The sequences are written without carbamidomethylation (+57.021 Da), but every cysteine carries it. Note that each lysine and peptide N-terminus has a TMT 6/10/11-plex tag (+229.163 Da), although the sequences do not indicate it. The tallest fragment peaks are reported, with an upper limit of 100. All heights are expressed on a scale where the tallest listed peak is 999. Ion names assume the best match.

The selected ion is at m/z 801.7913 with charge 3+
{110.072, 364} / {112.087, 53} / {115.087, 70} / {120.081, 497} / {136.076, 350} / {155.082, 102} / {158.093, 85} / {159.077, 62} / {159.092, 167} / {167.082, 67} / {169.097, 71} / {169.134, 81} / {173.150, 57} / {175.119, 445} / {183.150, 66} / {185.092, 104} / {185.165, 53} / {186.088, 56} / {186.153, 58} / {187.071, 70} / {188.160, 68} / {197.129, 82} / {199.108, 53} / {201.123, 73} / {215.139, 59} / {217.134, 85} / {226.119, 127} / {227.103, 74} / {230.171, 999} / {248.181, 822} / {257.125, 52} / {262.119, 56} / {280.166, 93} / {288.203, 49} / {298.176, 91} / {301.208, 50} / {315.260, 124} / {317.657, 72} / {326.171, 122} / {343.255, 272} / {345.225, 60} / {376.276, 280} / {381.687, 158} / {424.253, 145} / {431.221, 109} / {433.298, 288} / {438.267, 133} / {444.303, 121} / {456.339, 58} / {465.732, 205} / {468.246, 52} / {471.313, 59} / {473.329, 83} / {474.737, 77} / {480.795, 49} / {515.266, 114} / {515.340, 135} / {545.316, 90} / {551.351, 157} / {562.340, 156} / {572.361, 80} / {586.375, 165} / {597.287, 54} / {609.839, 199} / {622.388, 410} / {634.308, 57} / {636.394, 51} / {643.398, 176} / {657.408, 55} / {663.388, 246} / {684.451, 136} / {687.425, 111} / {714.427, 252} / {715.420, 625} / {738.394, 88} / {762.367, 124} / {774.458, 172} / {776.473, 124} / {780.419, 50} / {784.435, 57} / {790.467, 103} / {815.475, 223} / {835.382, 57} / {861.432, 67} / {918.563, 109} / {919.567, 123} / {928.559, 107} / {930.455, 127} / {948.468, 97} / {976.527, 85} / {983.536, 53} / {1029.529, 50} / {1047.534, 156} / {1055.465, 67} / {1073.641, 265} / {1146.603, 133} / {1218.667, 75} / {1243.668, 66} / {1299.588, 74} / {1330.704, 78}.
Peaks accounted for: 376.276 is y1, 433.298 is y2, 562.340 is y3, 663.388 is y4, 776.473 is y5, 1073.641 is y8, 634.308 is b3, 762.367 is b4, 861.432 is b5, 948.468 is b6, 1047.534 is b7, 1146.603 is b8, 545.316 is y3-NH3, 930.455 is b6-H2O, 983.536 is b7-CH4SO, 1029.529 is b7-H2O, 230.171 is intact tag
Putative IDs:
* EM(ox)QQVSVVIAPSLLTEGK, 0.99
Modifications: oxidation on M2; Mass error: +1.0 ppm; Matched intensity: 23%; Backbone bonds with an ion: 12 of 17; Species: Synechococcus elongatus

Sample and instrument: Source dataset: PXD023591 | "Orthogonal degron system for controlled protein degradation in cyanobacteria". Sample: Synechococcus elongatus PCC 7942 = FACHB-805. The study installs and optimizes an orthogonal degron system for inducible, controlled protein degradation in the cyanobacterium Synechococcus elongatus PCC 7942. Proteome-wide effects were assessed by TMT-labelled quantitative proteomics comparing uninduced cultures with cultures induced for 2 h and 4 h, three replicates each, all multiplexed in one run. Conditions of this sample: strain: PCC 7942; method: TMT labelling, nanoLC-MS/MS Q Exactive HF-X, HCD DDA; mixed conditions: uninduced, 2 h induced, 4 h induced degron system (3 replicates each). Protease used: trypsin.